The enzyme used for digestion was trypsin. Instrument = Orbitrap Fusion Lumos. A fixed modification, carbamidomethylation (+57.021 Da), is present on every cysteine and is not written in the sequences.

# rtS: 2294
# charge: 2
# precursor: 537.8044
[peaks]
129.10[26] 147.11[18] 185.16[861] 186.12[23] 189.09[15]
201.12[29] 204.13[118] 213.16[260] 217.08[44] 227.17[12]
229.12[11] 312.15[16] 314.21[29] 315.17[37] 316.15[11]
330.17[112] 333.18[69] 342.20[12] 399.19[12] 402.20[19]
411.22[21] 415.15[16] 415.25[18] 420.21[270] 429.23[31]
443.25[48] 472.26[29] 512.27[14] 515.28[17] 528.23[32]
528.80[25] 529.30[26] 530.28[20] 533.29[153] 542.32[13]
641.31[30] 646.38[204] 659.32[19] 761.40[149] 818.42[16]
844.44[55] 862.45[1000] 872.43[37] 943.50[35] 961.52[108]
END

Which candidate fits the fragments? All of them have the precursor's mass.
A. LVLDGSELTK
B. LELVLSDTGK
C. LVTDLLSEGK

C
Counting the matched b and y ions gives 4 for A, 4 for B and 13 for C.

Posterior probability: 99%
Ion assignments: 862.45 (y8), 185.16 (a2), 420.21 (y4), 213.16 (b2), 646.38 (y6), 533.29 (y5), 761.40 (y7), 204.13 (y2), 330.17 (int. TDL), 961.52 (y9), 333.18 (y3), 844.44 (y8-H2O), 443.25 (int. TDLL), 217.08 (int. TD), 315.17 (y3-H2O), 943.50 (y9-H2O), 429.23 (b4), 472.26 (y9-H2O²⁺), 314.21 (b3), 201.12 (int. VT), 129.10 (y1-H2O), 529.30 (precursor-H2O²⁺ iso1), 528.80 (precursor-H2O²⁺), 186.12 (y2-H2O), 411.22 (b4-H2O), 402.20 (y4-H2O), 147.11 (y1), 515.28 (y5-H2O), 312.15 (int. TDL-H2O), 189.09 (int. TD-CO), 542.32 (b5), 342.20 (int. DLL), 227.17 (int. LL), 229.12 (int. DL), 316.15 (y3-NH3)